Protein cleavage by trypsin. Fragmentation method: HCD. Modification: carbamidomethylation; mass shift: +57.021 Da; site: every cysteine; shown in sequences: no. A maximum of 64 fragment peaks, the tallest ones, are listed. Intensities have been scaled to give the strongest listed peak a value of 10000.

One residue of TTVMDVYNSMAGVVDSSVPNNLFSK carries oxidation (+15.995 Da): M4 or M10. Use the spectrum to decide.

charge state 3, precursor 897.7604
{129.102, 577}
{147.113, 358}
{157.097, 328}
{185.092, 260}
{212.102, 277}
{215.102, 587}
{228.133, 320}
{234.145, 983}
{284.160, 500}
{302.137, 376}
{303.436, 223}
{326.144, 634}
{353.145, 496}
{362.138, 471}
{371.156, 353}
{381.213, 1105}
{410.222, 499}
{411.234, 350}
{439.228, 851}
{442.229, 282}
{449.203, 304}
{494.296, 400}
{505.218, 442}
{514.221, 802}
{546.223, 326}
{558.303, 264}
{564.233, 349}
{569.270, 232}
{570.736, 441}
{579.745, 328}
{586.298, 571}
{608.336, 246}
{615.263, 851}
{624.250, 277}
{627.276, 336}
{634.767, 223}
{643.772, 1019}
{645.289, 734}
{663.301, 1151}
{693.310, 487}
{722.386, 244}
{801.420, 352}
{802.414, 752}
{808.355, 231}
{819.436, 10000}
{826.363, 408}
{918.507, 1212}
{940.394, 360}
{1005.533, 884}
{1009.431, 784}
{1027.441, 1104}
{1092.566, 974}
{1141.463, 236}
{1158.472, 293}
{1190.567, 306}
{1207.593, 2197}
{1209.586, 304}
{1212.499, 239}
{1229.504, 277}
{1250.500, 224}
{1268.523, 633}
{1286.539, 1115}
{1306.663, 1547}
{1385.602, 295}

TTVM(ox)DVYNSMAGVVDSSVPNNLFSK, modified at M4. The evidence from b6 at 663.301, b7 at 826.363 and b9 at 1027.441 fits M4 and not M10.

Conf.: 99%
What each peak is: y7 (819.436) | y11 (1207.593) | y12 (1306.663) | y8 (918.507) | b6 (663.301) | b12 (1286.539) | y3 (381.213) | b9 (1027.441) | y2 (234.145) | y10 (1092.566) | y9 (1005.533) | int(PNNL) (439.228) | b9-18 (1009.431) | y7-17 (802.414) | b6-18 (645.289) | int(PNN) (326.144) | b12-18 (1268.523) | int(DV) (215.102) | y1-18 (129.102) | int(PNNLF) (586.298) | b3-18 (284.160) | y7(2+) (410.222) | int(VM(ox)D) (362.138) | b7 (826.363) | y4 (494.296) | int(VDS) (302.137) | y1 (147.113) | y7-18 (801.420) | b5 (564.233) | int(GV) (157.097) | b5-18 (546.223) | int(NL) (228.133) | y11-17 (1190.567) | b4 (449.203) | b13 (1385.602) | b10 (1158.472) | int(PN) (212.102) | b2-18 (185.092) | y5 (608.336) | y6 (722.386) | b11-17 (1212.499) | b10-17 (1141.463) | b7-18 (808.355)